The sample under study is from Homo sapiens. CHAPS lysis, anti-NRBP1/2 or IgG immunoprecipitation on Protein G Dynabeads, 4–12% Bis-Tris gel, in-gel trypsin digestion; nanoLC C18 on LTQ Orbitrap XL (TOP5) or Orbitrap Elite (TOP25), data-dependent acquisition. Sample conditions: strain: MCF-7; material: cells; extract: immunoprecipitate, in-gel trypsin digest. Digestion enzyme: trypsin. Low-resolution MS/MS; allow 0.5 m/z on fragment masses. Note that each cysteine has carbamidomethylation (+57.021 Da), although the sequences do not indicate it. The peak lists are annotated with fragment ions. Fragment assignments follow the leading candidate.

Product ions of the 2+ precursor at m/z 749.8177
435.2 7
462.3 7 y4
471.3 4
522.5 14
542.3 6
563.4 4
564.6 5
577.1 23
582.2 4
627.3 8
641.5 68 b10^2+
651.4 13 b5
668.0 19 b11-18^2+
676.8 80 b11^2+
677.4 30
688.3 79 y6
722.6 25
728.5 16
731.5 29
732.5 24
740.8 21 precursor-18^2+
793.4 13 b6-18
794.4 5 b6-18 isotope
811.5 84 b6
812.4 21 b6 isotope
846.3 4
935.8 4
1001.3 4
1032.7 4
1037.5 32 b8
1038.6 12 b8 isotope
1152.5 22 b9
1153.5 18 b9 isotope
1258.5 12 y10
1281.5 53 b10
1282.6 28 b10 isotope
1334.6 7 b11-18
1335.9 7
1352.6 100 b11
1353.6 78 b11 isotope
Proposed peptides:
1. (+26)-LTWHSCPEDEAQ, probability 85%
Calculated monoisotopic mass: 1497.6194 Da
Precursor mass error: +0.9 ppm
Matched intensity: 78%
Cleavages seen: 7 of 11
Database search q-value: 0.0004
Protein match: Chromobox protein homolog 3 (CBX3, Q13185)
Location: 172-183
Neutral mass: 1497.621 Da
Order not shown by the fragments: L1-T2, W3-S5, P7-E8